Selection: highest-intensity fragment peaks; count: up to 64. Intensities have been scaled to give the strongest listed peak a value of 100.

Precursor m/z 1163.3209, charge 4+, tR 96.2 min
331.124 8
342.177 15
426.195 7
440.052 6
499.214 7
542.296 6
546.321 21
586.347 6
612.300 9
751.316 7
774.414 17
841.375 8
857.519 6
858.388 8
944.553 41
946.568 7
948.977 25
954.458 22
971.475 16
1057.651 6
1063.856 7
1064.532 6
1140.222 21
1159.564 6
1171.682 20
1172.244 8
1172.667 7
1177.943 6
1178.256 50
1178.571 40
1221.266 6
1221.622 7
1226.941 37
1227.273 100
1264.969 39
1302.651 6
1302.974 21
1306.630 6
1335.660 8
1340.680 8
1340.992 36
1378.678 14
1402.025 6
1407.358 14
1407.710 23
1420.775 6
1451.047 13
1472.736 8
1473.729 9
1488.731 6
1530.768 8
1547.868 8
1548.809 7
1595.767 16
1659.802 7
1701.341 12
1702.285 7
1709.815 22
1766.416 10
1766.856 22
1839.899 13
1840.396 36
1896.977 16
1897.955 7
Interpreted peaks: 857.519: y7, 944.553: y8, 1057.651: y9, 1171.682: y10, 586.347: y10²⁺, 774.414: y13²⁺, 1896.977: y16, 948.977: y16²⁺, 1530.768: y26²⁺, 1063.856: y27³⁺, 1659.802: y28²⁺, 1766.856: y30²⁺, 1178.256: y30³⁺, 1840.396: y31²⁺, 1227.273: y31³⁺, 1264.969: y32³⁺, 1302.974: y33³⁺, 1340.992: y34³⁺, 1378.678: y35³⁺, 1407.710: y36³⁺, 1488.731: y38³⁺, 858.388: b8, 971.475: b9, 1701.341: y29-H2O²⁺, 499.214: b5-H2O, 612.300: b6-H2O, 841.375: b8-NH3, 954.458: b9-NH3, 331.124: internal-NES, 342.177: internal-LNN
Top candidate: SVNESLNNLFITEEDYQ[+0.9840]ALRTSIDAYDNFDNISLAQRLEK
Conf.: medium, 65%
Close rivals: SVNESLNNLFITEEDYQALRTSIDAYDNFDNISLAQRLEK selected as M+1 - very low, 20%
The extra dalton could be deamidation or an isotope peak.
Taxon: Homo sapiens | Measured neutral mass: 4649.254 Da

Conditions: Biological source: Homo sapiens. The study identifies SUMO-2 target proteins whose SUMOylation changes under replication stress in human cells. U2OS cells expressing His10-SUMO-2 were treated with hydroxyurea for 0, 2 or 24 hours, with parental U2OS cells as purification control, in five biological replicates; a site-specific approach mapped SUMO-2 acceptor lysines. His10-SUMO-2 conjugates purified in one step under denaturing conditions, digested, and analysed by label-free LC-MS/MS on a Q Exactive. Experimental condition: strain: U2OS; treatment: untreated; time: 0 h; extract: His10-SUMO-2 conjugate purification (denaturing). Cleaved with trypsin. For these spectra the fragmentation method was HCD.